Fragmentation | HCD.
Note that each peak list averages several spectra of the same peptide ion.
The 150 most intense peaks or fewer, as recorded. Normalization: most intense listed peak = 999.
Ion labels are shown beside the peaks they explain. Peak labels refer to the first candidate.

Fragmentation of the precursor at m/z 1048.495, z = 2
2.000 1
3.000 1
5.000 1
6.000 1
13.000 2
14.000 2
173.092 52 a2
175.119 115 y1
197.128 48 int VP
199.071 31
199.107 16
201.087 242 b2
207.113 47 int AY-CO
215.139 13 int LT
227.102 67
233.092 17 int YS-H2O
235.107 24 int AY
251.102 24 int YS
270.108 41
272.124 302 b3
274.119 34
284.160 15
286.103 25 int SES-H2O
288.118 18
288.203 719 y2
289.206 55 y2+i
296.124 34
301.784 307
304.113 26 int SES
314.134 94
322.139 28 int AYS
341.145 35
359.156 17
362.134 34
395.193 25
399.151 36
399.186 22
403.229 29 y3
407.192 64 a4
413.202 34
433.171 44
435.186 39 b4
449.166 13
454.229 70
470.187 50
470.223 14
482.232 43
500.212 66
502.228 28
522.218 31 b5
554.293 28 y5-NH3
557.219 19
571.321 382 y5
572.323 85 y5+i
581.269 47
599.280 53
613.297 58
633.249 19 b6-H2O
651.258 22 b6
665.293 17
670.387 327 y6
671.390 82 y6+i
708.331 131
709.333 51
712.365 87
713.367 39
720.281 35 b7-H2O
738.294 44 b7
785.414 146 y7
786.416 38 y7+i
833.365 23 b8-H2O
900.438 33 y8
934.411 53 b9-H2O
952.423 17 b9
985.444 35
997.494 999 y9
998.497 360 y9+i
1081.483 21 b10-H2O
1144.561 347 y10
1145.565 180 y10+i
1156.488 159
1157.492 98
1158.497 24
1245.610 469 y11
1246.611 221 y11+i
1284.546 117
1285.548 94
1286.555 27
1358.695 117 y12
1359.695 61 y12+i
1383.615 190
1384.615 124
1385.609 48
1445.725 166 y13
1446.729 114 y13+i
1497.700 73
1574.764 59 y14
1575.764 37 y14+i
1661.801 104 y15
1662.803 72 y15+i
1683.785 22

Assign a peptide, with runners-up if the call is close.
1) AEAYSESLTFPDDVPADLR (confidence 99%)